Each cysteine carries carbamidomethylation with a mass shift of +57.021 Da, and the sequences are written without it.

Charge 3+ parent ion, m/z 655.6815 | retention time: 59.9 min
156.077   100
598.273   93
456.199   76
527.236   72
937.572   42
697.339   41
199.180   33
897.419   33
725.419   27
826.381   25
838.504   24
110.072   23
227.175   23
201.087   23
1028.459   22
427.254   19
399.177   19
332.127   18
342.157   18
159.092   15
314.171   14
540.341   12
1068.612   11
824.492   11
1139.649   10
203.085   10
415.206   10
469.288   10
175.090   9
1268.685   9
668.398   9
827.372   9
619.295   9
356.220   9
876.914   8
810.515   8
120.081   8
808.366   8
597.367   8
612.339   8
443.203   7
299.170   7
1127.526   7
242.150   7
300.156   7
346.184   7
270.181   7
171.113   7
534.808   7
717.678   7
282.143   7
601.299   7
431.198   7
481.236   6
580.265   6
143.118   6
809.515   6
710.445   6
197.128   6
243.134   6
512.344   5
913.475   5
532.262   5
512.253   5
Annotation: y1 156.077, y2 342.157, y3 399.177, y4 456.199, y5 527.236, y6 598.273, y7 697.339, y8 826.381, y9 897.419, y10 1028.459, y11 1127.526, b2 227.175, b3 356.220, b4 427.254, b5 540.341, b6 668.398, b7 725.419, b8 838.504, b9 937.572, b10 1068.612, b11 1139.649, b12 1268.685, y8-H2O 808.366, a2 199.180, a5 512.344, int. GL-CO 143.118, int. GL 171.113, int. MA-CO 175.090, int. EA 201.087, int. MA 203.085, int. LQ 242.150, int. LE 243.134, int. GLV 270.181, int. AEV-H2O 282.143, int. LQG 299.170, int. AEV 300.156, int. LEA 314.171, int. MAE 332.127, int. VMAE 431.198, imm. H 110.072, imm. W 159.092
Candidate sequences:
- LLEALQGLVMAEVAAGGWH	99%
Calculated mass: 1964.0190 Da | Precursor error: +1.9 ppm

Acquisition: The specimen is from Homo sapiens. The data were collected using HCD fragmentation.